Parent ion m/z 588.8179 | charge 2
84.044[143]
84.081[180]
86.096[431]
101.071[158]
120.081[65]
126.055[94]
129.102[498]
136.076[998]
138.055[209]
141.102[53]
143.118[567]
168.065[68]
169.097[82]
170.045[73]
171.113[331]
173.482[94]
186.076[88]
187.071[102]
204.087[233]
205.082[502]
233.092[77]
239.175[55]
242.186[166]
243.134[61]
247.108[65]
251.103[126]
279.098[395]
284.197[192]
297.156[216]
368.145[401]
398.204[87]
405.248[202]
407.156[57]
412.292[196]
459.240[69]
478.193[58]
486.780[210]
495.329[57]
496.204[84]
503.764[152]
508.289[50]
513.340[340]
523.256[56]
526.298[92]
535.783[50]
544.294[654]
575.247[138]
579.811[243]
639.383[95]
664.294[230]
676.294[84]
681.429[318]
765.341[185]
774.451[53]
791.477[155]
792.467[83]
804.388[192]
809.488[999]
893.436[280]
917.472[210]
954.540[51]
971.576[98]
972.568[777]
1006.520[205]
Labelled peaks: 205.082 y2+ +DA, 368.145 y3+ +Y, 496.204 y4+ +Q, 664.294 y6+ +PA, 765.341 y7+ +T, 893.436 y8+ +K, 1006.520 y9+ +L, 503.764 y9++, 171.113 b2+ +GL, 284.197 b3+ +L, 412.292 b4+ +K, 513.340 b5+ +T, 681.429 b7+ +PA, 809.488 b8+ +Q, 405.248 b8++, 486.780 b9++ +Y, 544.294 b10++ +D, 187.071 y2-H2O+, 478.193 y4-H2O+, 495.329 b5-H2O+, 791.477 b8-H2O+, 792.467 b8-NH3+, 954.540 b9-H2O+, 535.783 b10-NH3++, 143.118 a2+, 579.811 parent-H2O++, 141.102 int PA-CO, 169.097 int PA, 242.186 int LK, 251.103 int YD-CO, 279.098 int YD, 297.156 int PAQ, 398.204 int TPAQ, 407.156 int QYD, 575.247 int PAQYD, 84.044 imm Q-NH3, 84.081 imm K-NH3, 86.096 imm L/I, 101.071 imm Q, 136.076 imm Y
Peptide call: GLLKTPAQYDA (confidence 99%)
Theoretical neutral mass: 1175.6186 Da
Precursor error: +2.2 ppm
Share of listed intensity explained: 74%
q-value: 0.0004
Residues whose order the peaks leave open: G1-L2, P6-A7

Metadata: The specimen is from Homo sapiens. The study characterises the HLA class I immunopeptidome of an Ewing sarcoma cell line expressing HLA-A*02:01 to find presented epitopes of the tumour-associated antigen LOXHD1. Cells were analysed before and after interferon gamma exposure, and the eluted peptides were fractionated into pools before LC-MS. No protease was added before measurement. The mass spectrometer used was Orbitrap Fusion, with HCD as the fragmentation method.